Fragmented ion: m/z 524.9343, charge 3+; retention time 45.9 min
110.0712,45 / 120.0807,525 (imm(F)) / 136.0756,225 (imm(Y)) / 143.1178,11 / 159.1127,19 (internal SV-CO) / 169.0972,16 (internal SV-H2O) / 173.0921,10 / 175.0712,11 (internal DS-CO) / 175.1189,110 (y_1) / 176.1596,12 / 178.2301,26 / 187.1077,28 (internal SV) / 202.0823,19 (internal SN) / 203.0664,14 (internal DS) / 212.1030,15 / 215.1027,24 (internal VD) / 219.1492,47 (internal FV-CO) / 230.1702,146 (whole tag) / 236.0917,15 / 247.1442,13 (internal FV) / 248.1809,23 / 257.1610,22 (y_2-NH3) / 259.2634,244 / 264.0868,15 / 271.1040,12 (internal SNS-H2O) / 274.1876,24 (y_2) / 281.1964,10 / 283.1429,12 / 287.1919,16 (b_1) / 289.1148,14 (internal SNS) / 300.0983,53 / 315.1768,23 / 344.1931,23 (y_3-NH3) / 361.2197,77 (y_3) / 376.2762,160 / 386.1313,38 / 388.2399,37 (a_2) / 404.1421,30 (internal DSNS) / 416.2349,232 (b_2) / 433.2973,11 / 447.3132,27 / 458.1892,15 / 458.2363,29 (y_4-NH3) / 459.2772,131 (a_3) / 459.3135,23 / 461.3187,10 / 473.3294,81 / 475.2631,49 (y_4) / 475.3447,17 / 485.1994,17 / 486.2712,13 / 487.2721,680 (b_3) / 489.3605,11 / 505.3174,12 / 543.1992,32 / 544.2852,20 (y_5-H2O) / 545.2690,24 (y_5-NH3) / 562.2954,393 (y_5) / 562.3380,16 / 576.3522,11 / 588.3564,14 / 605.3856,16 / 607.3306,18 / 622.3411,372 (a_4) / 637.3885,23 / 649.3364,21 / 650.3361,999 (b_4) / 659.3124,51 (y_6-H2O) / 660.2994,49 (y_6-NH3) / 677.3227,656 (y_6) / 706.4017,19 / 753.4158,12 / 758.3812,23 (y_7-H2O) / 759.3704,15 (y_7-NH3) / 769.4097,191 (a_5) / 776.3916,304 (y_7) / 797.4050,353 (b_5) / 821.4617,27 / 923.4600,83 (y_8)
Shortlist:
1) (tmt)-GEAYFVDSNSVR, probability 99%
PTMs: a TMT 6/10/11-plex tag on the N-terminus; Elemental formula: C66[13C]4H106N17[15N]O23; Precursor mass error: +1.8 ppm; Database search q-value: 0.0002; Protein match: Dihydrolipoyl dehydrogenase (pdhD, P21880); Species: Bacillus subtilis; Precursor neutral mass: 1571.781 Da; Stretches of unproven order: none

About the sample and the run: The biological source of the sample is Bacillus subtilis PY79. Conditions of this sample: strain: PY79; material: mature spores; extract: high pH reversed-phase peptide fraction; fraction: 2. Digestion: trypsin. Measured on Orbitrap Fusion.